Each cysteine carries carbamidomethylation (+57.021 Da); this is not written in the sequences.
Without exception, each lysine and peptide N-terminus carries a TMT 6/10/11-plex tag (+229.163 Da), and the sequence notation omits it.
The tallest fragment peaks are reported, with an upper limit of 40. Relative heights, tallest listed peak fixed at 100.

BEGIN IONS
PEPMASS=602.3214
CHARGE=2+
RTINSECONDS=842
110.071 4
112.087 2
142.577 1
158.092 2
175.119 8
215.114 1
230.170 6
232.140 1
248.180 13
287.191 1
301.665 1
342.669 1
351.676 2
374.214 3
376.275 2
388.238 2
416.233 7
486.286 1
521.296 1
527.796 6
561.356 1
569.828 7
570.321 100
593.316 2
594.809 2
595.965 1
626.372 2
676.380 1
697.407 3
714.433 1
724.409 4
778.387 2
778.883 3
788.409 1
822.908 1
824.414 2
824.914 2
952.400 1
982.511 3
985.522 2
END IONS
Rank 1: GEPLAM(ox)QGR [0.99]
PTMs: oxidation on M6; Mass error: +0.2 ppm; Intensity explained: 69%; Bonds covered: 6 of 8; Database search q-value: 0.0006; Neutral mass: 1202.628 Da
Peak labels: prec-CH4SO 2+ = 570.321, y1 = 175.119, b2 = 416.233, cleaved tag = 230.170, y7-CH4SO = 724.409, b5 = 697.407, prec-H2O 2+ = 593.316, y1-NH3 = 158.092, b4 = 626.372, immonium R-NH3 = 112.087, a2 = 388.238, b1 = 287.191, y2-NH3 = 215.114, y7 = 788.409, y2 = 232.140

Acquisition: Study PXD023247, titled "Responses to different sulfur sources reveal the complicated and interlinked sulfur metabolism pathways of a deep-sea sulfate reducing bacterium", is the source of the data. Sample: Oceanidesulfovibrio marinus. The sample: run type: fraction series; strain: CS1; material: cells. Enzymatic digestion was performed using trypsin. Setup: Q Exactive Plus, HCD.